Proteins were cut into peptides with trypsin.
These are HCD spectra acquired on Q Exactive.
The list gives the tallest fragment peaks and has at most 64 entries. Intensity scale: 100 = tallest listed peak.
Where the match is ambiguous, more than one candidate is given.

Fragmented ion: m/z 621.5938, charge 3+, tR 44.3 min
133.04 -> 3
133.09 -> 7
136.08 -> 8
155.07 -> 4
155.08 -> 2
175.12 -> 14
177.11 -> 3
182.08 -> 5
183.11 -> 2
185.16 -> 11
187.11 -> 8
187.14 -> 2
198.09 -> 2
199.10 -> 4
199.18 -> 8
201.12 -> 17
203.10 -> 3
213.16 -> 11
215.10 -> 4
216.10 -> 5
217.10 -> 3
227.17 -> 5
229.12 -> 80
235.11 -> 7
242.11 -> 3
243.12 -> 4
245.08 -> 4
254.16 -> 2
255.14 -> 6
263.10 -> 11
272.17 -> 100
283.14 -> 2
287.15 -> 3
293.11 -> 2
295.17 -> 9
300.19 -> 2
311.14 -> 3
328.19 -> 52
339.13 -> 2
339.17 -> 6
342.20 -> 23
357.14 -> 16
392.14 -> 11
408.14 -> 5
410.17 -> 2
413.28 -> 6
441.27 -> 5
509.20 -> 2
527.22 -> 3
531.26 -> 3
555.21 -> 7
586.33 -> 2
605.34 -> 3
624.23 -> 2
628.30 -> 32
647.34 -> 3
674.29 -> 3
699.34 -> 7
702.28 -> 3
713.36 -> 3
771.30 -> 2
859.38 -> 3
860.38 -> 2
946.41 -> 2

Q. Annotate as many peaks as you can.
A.
* 175.12 = y1 +R
* 272.17 = y2 +P
* 531.26 = y5 +GSD
* 628.30 = y6 +P
* 699.34 = y7 +A
* 946.41 = y9 +SC(cam)
* 263.10 = b2 +FD
* 392.14 = b3 +E
* 555.21 = b4 +Y
* 702.28 = b5 +F
* 254.16 = y2-H2O
* 255.14 = y2-NH3
* 771.30 = b6-H2O
* 235.11 = a2
* 527.22 = a4
* 242.11 = int PGS
* 357.14 = int PGSD
* 408.14 = int DEY
* 133.04 = immonium C(cam)
* 136.08 = immonium Y

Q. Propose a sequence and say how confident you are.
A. FDEYFSQSC(cam)APGSDPR (high, 99%)

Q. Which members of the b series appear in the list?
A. b2, b3, b4 and b5.

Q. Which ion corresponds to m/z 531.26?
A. The peak at m/z 531.26 is assigned to y5, which represents the last 5 residues (GSDPR), charge 1+.

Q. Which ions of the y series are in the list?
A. y1, y2, y5, y6, y7 and y9.